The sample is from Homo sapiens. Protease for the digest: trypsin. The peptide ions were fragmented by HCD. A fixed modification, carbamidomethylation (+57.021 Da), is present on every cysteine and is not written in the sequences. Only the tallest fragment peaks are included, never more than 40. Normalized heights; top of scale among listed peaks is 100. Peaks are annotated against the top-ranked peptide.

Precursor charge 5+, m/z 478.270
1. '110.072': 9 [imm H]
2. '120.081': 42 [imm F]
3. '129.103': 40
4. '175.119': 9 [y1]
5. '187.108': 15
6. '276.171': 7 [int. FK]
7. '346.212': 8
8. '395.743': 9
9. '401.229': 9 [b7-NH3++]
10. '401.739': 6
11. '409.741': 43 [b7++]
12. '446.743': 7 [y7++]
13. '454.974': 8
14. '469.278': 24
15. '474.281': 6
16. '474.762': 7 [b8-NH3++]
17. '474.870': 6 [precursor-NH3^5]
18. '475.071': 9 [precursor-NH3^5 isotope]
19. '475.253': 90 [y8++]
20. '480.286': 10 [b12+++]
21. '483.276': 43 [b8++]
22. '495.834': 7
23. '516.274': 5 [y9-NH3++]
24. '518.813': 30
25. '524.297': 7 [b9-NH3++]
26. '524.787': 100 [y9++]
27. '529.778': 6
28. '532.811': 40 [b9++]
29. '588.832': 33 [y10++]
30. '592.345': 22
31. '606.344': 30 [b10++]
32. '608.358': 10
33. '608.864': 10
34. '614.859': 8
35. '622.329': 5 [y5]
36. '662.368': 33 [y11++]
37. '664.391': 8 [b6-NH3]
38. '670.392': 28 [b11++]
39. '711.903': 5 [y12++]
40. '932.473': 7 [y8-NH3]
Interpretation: (+42.01)-AARRALHFVFKVGNRFQTAR 90%
Formula: C108H171N37O25
Monoisotopic mass: 2386.3247 Da
Source protein: Glyoxalase domain-containing protein 4 (GLOD4, Q9HC38)
Taxon: Homo sapiens
Precursor neutral mass: 2386.314 Da
Stretches of unproven order: A1-H7, N14-R15, F16-A19